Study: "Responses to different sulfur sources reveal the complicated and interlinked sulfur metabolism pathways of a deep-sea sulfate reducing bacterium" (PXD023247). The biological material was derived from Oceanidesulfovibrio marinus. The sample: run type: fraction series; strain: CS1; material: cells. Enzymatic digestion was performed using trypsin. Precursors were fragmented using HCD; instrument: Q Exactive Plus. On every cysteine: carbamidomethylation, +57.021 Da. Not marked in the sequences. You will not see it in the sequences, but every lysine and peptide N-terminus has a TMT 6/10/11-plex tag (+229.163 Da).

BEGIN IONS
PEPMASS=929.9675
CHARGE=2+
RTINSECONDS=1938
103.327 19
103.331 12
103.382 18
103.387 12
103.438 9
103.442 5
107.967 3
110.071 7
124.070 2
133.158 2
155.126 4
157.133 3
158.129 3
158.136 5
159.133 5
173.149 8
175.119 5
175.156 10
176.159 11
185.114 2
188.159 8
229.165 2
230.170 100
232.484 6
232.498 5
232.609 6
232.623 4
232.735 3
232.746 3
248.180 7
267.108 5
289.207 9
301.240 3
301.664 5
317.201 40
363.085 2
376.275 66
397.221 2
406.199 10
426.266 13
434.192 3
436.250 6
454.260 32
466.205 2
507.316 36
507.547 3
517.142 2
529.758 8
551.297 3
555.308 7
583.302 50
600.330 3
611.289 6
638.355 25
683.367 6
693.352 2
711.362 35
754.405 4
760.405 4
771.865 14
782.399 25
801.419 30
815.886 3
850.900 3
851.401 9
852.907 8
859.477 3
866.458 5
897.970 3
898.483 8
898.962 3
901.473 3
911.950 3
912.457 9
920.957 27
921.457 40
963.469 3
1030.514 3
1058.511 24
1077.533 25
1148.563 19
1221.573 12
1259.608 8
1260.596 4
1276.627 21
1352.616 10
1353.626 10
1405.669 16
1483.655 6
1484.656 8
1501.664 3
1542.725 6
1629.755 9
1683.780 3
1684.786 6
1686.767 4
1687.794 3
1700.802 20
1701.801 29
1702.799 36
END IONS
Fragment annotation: y1 +K 376.275 | y2 +M 507.316 | y3 +M 638.355 | y4 +Y 801.419 | y6 +FE 1077.533 | y7 +A 1148.563 | y8 +Q 1276.627 | y9 +E 1405.669 | y10 +H 1542.725 | y10^2 771.865 | b1 +S 317.201 | b2 +H 454.260 | b3 +E 583.302 | b4 +Q 711.362 | b5 +A 782.399 | b7 +FE 1058.511 | b7^2 529.758 | b8 +Y 1221.573 | b8^2 611.289 | b9 +M 1352.616 | b10 +M 1483.655 | y8-17 1259.608 | b2-18 436.250 | b4-18 693.352 | a1 289.207 | a2 426.266 | a3 555.308 | a4 683.367 | a5 754.405 | a7 1030.514 | precursor-18^2 920.957 | precursor-17^2 921.457 | int(HE) 267.108 | int(HEQA) 466.205 | imm H 110.071 | intact tag 230.170 | b9+i 1353.626 | b10+i 1484.656
Proposed sequence: SHEQAFEYMMK 99%
Modified residues: only the fixed ones | Chemical formula: C77[13C]8H129N17[15N]2O23S2 | Theoretical neutral mass: 1857.9159 Da | Error: +2.4 ppm | Share of listed intensity explained: 65% | Backbone bonds with an ion: 9 of 10 | Protein: Enolase (eno, A0A6P1ZJP1) | Location: 214-224 | Species: Oceanidesulfovibrio marinus | Order taken from the database: F6-E7